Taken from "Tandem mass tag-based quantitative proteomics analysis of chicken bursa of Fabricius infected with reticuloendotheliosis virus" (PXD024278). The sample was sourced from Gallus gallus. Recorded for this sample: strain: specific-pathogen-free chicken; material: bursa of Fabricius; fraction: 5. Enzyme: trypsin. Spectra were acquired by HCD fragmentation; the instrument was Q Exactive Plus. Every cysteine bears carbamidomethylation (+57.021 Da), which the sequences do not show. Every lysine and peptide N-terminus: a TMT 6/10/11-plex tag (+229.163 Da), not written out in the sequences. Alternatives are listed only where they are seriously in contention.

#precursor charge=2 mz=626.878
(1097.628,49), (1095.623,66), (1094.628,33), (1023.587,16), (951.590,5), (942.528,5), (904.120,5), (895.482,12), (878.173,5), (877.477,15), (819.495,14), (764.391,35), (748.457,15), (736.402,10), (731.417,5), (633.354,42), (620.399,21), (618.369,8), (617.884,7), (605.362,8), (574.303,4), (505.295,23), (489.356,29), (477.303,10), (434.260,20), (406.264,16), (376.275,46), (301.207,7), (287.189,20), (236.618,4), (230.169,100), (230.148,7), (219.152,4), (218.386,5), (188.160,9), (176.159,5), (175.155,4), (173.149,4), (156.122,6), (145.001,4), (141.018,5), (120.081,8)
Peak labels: 120.081 F immonium; 230.169 intact tag; 287.189 b_1; 376.275 y_1; 406.264 a_2; 434.260 b_2; 477.303 a_3; 489.356 y_2; 505.295 b_3; 605.362 a_4; 618.369 precursor-NH3^2; 620.399 y_3; 633.354 b_4; 736.402 a_5; 748.457 y_4; 764.391 b_5; 819.495 y_5; 877.477 b_6
Call: GFAQMLK (confident)
Modified residues: only the fixed ones; Molecular formula: C52[13C]8H99N11[15N]2O13S; Bond coverage: 6 of 6; Protein: T-complex protein 1 subunit theta (CCT8, Q6EE31); Location: 10-16; Observed mass: 1251.741 Da; Cleavage: one end was not made by the enzyme; Order taken from the database: none